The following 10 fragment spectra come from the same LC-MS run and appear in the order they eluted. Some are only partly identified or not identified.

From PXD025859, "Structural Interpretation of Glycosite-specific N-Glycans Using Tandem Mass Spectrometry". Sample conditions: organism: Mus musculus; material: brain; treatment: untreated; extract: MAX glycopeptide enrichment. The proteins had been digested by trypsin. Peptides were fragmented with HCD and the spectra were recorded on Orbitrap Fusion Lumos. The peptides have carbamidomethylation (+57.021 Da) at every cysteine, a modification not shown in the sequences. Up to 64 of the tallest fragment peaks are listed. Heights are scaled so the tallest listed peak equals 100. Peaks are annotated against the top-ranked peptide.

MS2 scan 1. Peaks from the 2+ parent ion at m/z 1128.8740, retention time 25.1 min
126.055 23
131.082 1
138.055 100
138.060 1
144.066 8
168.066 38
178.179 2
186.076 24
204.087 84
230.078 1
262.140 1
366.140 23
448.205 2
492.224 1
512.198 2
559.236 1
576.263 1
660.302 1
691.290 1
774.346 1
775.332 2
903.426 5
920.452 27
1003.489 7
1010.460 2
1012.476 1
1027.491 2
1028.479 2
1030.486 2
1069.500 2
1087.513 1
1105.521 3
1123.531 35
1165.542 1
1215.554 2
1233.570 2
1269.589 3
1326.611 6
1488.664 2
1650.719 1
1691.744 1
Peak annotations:
131.082,a2
262.140,y2
448.205,y4
559.236,y5-NH3
576.263,y5
691.290,y6
Candidate sequences:
  SANDEDEDDDDDDDDQGEDK [0.60]
  another sequence or form [0.40]

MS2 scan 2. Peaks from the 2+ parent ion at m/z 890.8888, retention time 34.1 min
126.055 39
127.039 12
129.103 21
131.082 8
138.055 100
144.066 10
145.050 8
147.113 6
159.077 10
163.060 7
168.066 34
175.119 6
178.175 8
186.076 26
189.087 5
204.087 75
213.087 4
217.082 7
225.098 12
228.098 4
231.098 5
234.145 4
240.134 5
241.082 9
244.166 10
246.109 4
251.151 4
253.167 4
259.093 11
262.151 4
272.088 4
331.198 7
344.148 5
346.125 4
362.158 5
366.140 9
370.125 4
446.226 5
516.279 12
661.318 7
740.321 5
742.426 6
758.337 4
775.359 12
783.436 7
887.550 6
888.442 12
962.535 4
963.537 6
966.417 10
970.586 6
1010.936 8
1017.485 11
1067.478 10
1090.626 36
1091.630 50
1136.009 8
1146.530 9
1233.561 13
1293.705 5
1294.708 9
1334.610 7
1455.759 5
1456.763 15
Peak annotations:
129.103,y1-H2O
147.113,y1
231.098,a2
234.145,y2
241.082,b2-H2O
259.093,b2
370.125,b3-H2O
Candidate sequences:
  EEEEEEEEASKEVSK [0.60]
  another sequence or form [0.40]

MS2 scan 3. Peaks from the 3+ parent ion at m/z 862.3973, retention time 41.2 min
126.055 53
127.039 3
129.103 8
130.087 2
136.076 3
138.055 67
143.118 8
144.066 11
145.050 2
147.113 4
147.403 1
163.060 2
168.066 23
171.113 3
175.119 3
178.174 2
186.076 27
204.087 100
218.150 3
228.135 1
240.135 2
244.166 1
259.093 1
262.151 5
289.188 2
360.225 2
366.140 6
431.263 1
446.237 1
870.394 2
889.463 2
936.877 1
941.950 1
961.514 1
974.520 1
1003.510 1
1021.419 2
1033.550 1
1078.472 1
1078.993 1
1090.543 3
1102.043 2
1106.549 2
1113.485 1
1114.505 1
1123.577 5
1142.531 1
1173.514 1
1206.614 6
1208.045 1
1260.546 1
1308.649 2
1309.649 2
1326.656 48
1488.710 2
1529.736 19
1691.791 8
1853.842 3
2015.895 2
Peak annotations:
129.103,y1-H2O
130.087,y1-NH3
143.118,a2
147.113,y1
171.113,b2
218.150,y2
228.135,b3
289.188,y3
360.225,y4
431.263,y5
889.463,y9
941.950,y19^2
1003.510,y10
1021.419,b21^2
1090.543,y11
1113.485,b23^2
1208.045,y25^2
Candidate sequences:
  GLGDSGSEGHSSLSSHSNSEELAAAAK [0.90]

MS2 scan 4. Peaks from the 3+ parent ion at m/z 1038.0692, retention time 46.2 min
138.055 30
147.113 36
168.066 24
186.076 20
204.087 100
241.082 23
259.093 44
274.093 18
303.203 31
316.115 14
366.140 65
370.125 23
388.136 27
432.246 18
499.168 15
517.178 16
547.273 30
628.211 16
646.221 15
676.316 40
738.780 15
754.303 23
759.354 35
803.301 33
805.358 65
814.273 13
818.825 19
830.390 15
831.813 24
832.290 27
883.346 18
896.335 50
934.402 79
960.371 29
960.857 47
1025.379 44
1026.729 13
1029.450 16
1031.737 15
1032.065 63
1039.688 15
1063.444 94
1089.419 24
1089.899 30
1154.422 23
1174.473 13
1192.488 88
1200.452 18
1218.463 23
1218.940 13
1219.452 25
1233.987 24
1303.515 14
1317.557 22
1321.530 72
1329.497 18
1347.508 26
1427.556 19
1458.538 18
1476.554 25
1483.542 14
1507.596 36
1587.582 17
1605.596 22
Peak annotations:
147.113,y1
241.082,b2-H2O
259.093,b2
303.203,y3
316.115,int. EEG
370.125,b3-H2O
388.136,b3
432.246,y4
499.168,b4-H2O
517.178,b4
547.273,y5
628.211,b5-H2O
646.221,b5
676.316,y6
738.780,b12^2
803.301,b13^2
805.358,y7
814.273,b7-H2O
831.813,b14^2
832.290,b7
934.402,y8
1031.737,p-H2O^3
1032.065,p-NH3^3
1063.444,y9
1089.419,b9
1174.473,y10-H2O
1192.488,y10
1200.452,b10-H2O
1218.463,b10
1303.515,y11-H2O
1321.530,y11
1329.497,b11-H2O
1347.508,b11
1458.538,b12-H2O
1476.554,b12
1587.582,b13-H2O
1605.596,b13
Candidate sequences:
  EEEEEGEKEEEEEGQEEEEEEDEGVK via the M+1 peak [0.90]

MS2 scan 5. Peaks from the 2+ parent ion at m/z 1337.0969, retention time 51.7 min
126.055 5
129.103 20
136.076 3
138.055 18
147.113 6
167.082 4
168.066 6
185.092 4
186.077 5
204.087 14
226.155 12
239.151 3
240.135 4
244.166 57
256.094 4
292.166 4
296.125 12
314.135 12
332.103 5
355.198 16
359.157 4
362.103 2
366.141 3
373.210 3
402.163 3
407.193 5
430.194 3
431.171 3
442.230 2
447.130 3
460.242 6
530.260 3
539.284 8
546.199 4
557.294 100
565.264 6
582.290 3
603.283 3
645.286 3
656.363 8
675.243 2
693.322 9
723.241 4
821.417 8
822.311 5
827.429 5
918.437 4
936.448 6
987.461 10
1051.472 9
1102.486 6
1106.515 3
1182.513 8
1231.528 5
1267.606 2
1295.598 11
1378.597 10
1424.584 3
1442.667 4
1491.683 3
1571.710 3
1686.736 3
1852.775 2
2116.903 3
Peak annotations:
129.103,y1-H2O
136.076,imm. Y
147.113,y1
167.082,int. PS-H2O
185.092,int. PS
226.155,y2-H2O
244.166,y2
292.166,b2
296.125,int. PSE-H2O
314.135,int. PSE
332.103,int. CGN
355.198,y3-H2O
359.157,int. KDD
362.103,int. DDM
373.210,y3
402.163,int. DSAQ
407.193,b3
431.171,int. CGNV
442.230,y4-H2O
447.130,int. DCGN
460.242,y4
539.284,y5-H2O
557.294,y5
565.264,b5
656.363,y6
693.322,b6
821.417,b7
827.429,y8
918.437,b8-H2O
936.448,b8
987.461,y9
1051.472,b9
1102.486,y10
1182.513,b10
1231.528,y11
1267.606,a11
1295.598,b11
1378.597,y12
1442.667,b12
1491.683,y13
1571.710,b13
1686.736,b14
1852.775,y16
2116.903,b18
Candidate sequences:
  YKDSAQKDDMIFEDCGNVPSEPK [0.99]

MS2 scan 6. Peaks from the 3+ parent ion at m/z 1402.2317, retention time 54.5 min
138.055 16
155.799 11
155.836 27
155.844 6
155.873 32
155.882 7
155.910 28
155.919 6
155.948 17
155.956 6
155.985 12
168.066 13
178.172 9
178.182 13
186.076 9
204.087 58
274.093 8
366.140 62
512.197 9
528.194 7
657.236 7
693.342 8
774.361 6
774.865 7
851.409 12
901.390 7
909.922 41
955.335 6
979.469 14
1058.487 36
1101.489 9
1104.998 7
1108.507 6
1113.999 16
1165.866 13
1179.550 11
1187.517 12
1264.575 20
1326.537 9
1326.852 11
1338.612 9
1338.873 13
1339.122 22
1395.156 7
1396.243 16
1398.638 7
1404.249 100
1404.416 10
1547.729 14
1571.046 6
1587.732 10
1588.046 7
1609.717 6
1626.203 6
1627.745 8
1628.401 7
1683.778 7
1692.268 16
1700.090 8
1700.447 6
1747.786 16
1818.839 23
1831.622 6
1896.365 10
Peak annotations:
955.335,b8
1101.489,y20^2
1187.517,y22^2
1396.243,p-H2O^3
1831.622,b16
Candidate sequences:
  DLHDDDEDEEMAETADGDSMNVEESSQGSTTSDHLQHK [0.60]
  another sequence or form [0.40]

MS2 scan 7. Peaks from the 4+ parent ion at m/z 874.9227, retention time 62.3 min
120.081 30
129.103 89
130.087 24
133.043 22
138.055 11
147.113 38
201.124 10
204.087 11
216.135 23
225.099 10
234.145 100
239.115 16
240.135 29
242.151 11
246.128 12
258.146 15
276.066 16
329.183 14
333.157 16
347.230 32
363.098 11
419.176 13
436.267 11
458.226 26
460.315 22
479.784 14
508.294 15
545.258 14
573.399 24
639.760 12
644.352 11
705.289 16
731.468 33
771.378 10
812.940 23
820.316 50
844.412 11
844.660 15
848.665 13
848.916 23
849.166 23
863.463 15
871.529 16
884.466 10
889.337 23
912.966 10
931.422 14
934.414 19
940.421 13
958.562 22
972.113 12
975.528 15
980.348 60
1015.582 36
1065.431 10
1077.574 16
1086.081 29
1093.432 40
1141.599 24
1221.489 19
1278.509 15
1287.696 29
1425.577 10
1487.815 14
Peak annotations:
120.081,imm. F
129.103,y1-H2O
130.087,y1-NH3
133.043,imm. C(cam)
147.113,y1
216.135,y2-H2O
234.145,y2
240.135,b2-H2O
258.146,b2
329.183,b3
333.157,int. QGF
347.230,y3
363.098,int. SCD
460.315,y4
573.399,y5
731.468,y7
Candidate sequences:
  KEAKSCDCLQGFQLTHSLGGGTDSGMGTLLISK [0.90]

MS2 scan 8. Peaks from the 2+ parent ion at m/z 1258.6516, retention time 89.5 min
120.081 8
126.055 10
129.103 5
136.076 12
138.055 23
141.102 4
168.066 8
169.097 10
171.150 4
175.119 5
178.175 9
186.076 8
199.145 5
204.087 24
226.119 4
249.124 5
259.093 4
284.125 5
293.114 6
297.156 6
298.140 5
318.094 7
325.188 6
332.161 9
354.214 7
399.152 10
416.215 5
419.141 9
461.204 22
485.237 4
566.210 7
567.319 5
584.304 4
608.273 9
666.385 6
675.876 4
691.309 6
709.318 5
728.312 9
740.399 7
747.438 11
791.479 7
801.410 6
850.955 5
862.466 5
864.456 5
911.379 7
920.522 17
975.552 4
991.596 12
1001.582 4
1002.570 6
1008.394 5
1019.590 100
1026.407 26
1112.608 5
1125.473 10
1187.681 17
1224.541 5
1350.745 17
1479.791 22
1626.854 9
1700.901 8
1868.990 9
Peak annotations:
120.081,imm. F
136.076,imm. Y
169.097,b2-NH3
226.119,int. GPA
318.094,int. SDD
325.188,int. PLN
332.161,int. PAY
354.214,b4
419.141,int. TSDD
461.204,int. PAYE
567.319,int. PLNLE
608.273,int. PAYEF
666.385,int. PLNLEV
675.876,b13^2
709.318,int. PAYEFT
740.399,b14^2
791.479,b8
864.456,b16^2
920.522,b9
991.596,a10
1001.582,b10-H2O
1002.570,b10-NH3
1019.590,b10
1187.681,b12
1350.745,b13
1479.791,b14
1626.854,b15
Candidate sequences:
  KGPAPLNLEVPAYEFTSDDVVVVG [0.90]

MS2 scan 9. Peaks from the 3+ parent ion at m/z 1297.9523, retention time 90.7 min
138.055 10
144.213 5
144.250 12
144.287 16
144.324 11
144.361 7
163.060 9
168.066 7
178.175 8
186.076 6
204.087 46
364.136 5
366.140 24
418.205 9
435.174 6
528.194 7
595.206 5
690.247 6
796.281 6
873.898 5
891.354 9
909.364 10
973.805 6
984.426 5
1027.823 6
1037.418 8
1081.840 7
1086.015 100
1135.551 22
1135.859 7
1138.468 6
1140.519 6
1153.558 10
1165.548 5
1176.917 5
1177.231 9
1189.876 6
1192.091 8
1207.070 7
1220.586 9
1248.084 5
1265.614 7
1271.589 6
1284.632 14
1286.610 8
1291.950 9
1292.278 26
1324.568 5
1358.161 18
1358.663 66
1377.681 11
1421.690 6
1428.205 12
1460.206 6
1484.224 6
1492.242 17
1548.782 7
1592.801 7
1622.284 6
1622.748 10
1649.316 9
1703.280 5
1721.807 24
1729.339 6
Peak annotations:
364.136,b3
418.205,y4
435.174,b4
595.206,b5
796.281,b8
873.898,y15^2
891.354,b9-H2O
909.364,b9
1037.418,b10
1086.015,y19^2
1135.551,y20^2
1138.468,b11
1165.548,y10
1192.091,y21^2
1220.586,y34^3
1284.632,y23^2
1291.950,p-H2O^3
1292.278,p-NH3^3
1324.568,b13
1377.681,y25^2
1428.205,y26^2
1492.242,y27^2
1548.782,y28^2
1622.748,b16
1649.316,y31^2
1721.807,b17
1729.339,y32^2
Candidate sequences:
  TMMACGGSIQTSVNALVPDVLGHCQVFEETQIGGER [0.90]

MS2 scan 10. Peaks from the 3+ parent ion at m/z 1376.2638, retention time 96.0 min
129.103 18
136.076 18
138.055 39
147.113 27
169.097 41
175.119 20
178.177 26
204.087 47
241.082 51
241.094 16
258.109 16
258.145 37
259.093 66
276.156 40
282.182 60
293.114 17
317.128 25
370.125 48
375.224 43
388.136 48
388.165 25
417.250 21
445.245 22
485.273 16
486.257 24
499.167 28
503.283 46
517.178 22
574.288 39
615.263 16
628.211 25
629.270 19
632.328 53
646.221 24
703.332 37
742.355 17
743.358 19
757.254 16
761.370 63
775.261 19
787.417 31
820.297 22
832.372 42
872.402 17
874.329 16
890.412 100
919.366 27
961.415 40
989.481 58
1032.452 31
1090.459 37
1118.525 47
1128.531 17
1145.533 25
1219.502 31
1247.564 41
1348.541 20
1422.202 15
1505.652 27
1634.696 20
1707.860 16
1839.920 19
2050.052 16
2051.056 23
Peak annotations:
129.103,y1-H2O
136.076,imm. Y
147.113,y1
169.097,int. PA
241.082,int. EE-H2O
258.109,int. EQ
258.145,y2-H2O
259.093,int. EE
276.156,y2
282.182,int. LPA
293.114,int. YE
317.128,b3
370.125,int. EEE-H2O
375.224,y3
388.136,int. EEE
388.165,b4
445.245,int. PALY
485.273,y4-H2O
486.257,y4-NH3
503.283,y4
517.178,int. EEEE
574.288,int. PALYE
632.328,y5
703.332,int. PALYEE
743.358,y6-H2O
761.370,y6
820.297,b8
872.402,y7-H2O
890.412,y7
919.366,b9
989.481,y8
1032.452,b10
1118.525,y9
1145.533,b11
1247.564,y10
1505.652,y12
1634.696,y13
Candidate sequences:
  GMQAMDGEVLLPALYEEEEEEEEEEEEVEEEQVEK [0.99]
Another precursor seems to contribute: AYHEQLSVAEITNACFEPANQMVK/2 at m/z 1375.65, with b5 629.270, b6 742.355, y7 787.417, b10 1128.531